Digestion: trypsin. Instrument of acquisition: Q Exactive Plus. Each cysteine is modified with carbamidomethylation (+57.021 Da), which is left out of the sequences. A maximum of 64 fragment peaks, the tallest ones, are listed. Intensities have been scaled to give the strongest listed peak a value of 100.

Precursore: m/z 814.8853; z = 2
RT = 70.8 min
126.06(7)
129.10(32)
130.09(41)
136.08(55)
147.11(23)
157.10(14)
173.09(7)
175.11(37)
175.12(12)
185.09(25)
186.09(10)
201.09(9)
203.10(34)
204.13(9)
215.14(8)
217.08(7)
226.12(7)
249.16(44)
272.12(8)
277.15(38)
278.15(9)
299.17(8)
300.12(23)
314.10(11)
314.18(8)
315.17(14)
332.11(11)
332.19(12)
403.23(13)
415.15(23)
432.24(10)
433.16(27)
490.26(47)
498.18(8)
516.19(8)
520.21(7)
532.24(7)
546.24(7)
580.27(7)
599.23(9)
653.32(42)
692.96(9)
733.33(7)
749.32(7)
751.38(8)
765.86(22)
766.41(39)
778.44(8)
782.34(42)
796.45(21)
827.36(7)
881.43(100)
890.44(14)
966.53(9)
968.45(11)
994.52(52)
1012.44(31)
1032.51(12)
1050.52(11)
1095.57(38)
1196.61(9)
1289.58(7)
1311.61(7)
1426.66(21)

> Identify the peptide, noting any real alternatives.
TTDDTTIDIYSAQGK (prob. 0.99)

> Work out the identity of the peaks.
[(129.10, "y1-H2O"), (130.09, "y1-NH3"), (136.08, "Y immonium"), (147.11, "y1"), (175.11, "a2"), (185.09, "b2-H2O"), (186.09, "internal QG"), (203.10, "b2"), (204.13, "y2"), (215.14, "internal TI"), (217.08, "internal TD"), (249.16, "internal IY-CO"), (277.15, "internal IY"), (300.12, "b3-H2O"), (314.10, "internal TDD-H2O"), (314.18, "y3-H2O"), (315.17, "y3-NH3"), (332.11, "internal TDD"), (332.19, "y3"), (403.23, "y4"), (415.15, "b4-H2O"), (433.16, "b4"), (490.26, "y5"), (516.19, "b5-H2O"), (653.32, "y6"), (766.41, "y7"), (881.43, "y8"), (994.52, "y9"), (1095.57, "y10"), (1196.61, "y11"), (1426.66, "y13")]

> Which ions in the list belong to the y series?
y1, y2, y3, y4, y5, y6, y7, y8, y9, y10, y11 and y13.

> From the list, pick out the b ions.
b2 and b4.

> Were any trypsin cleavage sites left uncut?
Count: 0.

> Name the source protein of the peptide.
tRNA (guanine(27)-N(2))-dimethyltransferase (Trmt1l, A2RSY6), residues 590 to 604.